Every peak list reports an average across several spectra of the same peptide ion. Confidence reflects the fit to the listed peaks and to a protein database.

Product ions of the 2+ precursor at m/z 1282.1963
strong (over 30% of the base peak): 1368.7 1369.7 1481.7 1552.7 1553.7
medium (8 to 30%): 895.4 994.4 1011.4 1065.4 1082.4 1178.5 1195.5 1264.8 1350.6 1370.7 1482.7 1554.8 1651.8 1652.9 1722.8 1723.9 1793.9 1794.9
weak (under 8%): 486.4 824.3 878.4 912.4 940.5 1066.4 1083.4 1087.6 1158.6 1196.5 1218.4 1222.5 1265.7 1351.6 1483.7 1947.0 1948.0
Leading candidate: NLNIWEAAVALPLAFHSVMPNKK [near certain, 99%]
Mods: none
Molecular formula: C119H187N31O30S
Backbone bonds with an ion: 10 of 22
Stretches of unproven order: N1-E6, P12-L13, H16-V18, M19-K23
Fragment assignments:
ion	m/z
b7-NH3	824.3
b8-NH3	895.4
b8	912.4
y8	940.5
b9-NH3	994.4
b9	1011.4
b10-NH3	1065.4
b10-NH3 M+1	1066.4
b10	1082.4
b10 M+1	1083.4
y9	1087.6
y10	1158.6
b11-NH3	1178.5
b11	1195.5
b11 M+1	1196.5
y12-H2O	1350.6
y12	1368.7
y12 M+1	1369.7
y13	1481.7
y13 M+1	1482.7
y14	1552.7
y14 M+1	1553.7
y15	1651.8
y15 M+1	1652.9
y16	1722.8
y16 M+1	1723.9
y17	1793.9
y17 M+1	1794.9
b18	1947.0
b18 M+1	1948.0

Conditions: The sample under study is from Gallus gallus. Fragmentation: CID. Fragment m/z values are accurate only to about 0.5.